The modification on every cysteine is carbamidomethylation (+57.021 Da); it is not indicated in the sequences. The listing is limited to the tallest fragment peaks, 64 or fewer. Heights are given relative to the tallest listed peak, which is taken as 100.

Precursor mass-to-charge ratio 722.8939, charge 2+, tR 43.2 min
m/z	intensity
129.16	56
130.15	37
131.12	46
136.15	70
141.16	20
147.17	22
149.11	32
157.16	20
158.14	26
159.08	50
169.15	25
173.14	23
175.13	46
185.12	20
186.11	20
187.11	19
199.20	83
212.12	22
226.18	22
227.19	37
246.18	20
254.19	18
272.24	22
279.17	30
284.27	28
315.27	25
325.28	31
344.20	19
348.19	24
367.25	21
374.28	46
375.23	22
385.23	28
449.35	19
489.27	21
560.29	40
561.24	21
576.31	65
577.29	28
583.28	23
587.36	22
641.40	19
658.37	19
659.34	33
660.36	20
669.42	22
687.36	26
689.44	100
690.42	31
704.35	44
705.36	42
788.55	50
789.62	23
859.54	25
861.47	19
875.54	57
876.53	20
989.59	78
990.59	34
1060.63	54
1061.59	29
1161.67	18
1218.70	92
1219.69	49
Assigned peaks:
y1 +R 175.13
y2 +A 246.18
y3 +Q 374.28
y4 +D 489.27
y5 +S 576.31
y6 +L 689.44
y7 +V 788.55
y8 +S 875.54
y9 +N 989.59
y10 +A 1060.63
y11 +T 1161.67
y12 +G 1218.70
b2 +LL 227.19
b3 +G 284.27
b4 +T 385.23
y1-H2O 157.16
y1-NH3 158.14
b4-H2O 367.25
a2 199.20
y5 13C 577.29
y6 13C 690.42
y7 13C 789.62
y8 13C 876.53
y9 13C 990.59
y10 13C 1061.59
y12 13C 1219.69
Proposed peptide: LLGTANSVLSDQAR - secure, 99%
PTMs: none | Molecular formula: C60H105N19O22 | Error: +3.5 ppm | Cleavages seen: 12 of 13 | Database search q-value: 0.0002 | From protein: Chaperone protein DNAJ, putative (Tb10.70.0170, Q38AU5) | Position in protein: 62-75 | Species: Trypanosoma brucei | Measured neutral mass: 1443.773 Da | Residues whose order the peaks leave open: none

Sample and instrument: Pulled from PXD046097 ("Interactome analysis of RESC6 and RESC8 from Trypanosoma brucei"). Sample source (organism): Trypanosoma brucei. For digestion, trypsin was used. The mass spectrometer used was Orbitrap Fusion Lumos, with HCD as the fragmentation method. Fragment masses are of low resolution, good to about 0.5 m/z.